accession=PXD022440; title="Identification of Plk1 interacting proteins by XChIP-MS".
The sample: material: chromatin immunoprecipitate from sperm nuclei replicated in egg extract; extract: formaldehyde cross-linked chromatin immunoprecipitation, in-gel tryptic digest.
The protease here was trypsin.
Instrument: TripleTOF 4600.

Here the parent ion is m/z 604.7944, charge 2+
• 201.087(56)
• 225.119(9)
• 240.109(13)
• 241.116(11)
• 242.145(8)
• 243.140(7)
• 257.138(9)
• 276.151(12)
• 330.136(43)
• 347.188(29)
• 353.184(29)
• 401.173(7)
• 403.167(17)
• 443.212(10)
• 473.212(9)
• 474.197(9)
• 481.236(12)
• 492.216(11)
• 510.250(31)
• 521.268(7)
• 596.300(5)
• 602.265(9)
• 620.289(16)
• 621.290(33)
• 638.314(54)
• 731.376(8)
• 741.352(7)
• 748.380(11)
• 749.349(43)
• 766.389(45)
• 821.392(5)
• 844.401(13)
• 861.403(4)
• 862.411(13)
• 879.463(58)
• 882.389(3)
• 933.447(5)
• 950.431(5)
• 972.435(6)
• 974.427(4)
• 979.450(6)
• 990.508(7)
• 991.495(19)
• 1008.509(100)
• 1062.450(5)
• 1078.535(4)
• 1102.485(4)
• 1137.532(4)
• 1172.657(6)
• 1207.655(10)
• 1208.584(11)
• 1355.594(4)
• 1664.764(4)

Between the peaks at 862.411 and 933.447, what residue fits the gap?
The gap comes to 71.036. The residue that fits is alanine (A), residue mass 71.037.

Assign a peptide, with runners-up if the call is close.
AEELQQYAEK (almost certain, 99%)

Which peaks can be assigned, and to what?
201.09 (b2), 276.15 (y2), 347.19 (y3), 443.21 (b4), 510.25 (y4), 621.29 (y5-17), 638.31 (y5), 749.35 (y6-17), 862.41 (b7), 879.46 (y7), 933.45 (b8), 990.51 (y8-18), 1008.51 (y8), 1137.53 (y9), 1208.58 (parent)